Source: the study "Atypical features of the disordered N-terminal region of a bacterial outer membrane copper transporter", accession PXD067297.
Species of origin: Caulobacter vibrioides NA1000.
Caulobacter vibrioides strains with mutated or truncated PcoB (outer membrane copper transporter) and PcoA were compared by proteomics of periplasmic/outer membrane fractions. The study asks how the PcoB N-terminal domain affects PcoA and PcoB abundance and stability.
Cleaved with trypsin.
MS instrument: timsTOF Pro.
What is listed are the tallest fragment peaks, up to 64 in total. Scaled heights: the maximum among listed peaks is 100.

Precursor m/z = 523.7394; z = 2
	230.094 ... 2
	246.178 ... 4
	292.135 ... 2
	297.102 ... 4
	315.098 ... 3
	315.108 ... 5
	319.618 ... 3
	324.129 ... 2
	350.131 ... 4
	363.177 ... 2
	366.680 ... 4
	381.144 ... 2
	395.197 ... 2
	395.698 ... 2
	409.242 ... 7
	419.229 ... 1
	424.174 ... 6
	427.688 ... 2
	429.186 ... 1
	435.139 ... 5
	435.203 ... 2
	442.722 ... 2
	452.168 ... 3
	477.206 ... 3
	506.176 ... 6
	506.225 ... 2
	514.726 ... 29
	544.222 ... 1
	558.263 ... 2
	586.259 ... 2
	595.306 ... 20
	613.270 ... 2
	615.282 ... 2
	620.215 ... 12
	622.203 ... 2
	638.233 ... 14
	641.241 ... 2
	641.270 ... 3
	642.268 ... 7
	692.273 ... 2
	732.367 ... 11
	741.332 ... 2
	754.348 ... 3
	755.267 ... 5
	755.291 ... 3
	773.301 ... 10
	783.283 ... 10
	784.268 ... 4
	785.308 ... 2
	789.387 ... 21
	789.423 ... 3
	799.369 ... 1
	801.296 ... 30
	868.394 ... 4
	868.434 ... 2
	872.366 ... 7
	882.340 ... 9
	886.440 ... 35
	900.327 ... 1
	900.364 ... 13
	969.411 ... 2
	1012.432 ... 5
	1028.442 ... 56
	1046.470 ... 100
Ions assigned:
m/z 230.094: a2
m/z 246.178: y2
m/z 297.102: b3-18
m/z 315.108: b3
m/z 319.618: b6^2+
m/z 324.129: internal HAD
m/z 350.131: internal ADY
m/z 363.177: internal PGHA
m/z 366.680: y6^2+
m/z 395.197: y7^2+
m/z 409.242: y3
m/z 424.174: a4
m/z 435.203: y8-17^2+
m/z 452.168: b4
m/z 514.726: precursor-18^2+
m/z 595.306: y5
m/z 620.215: b6-18
m/z 638.233: b6
m/z 641.270: internal PGHADY
m/z 732.367: y6
m/z 773.301: a7
m/z 783.283: b7-18
m/z 789.387: y7
m/z 801.296: b7
m/z 868.434: y8-18
m/z 872.366: a8
m/z 882.340: b8-18
m/z 886.440: y8
m/z 900.364: b8
m/z 1046.470: precursor
Putative peptide: C(+57.02)PGHADYVK (0.99)
Modifications: carbamidomethylation on C1
Calculated monoisotopic mass: 1045.4651 Da
Precursor error: -0.8 ppm
Explained intensity: 72%
Bond coverage: 7 of 8
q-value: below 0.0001
Species: Caulobacter vibrioides
Precursor neutral mass: 1045.464 Da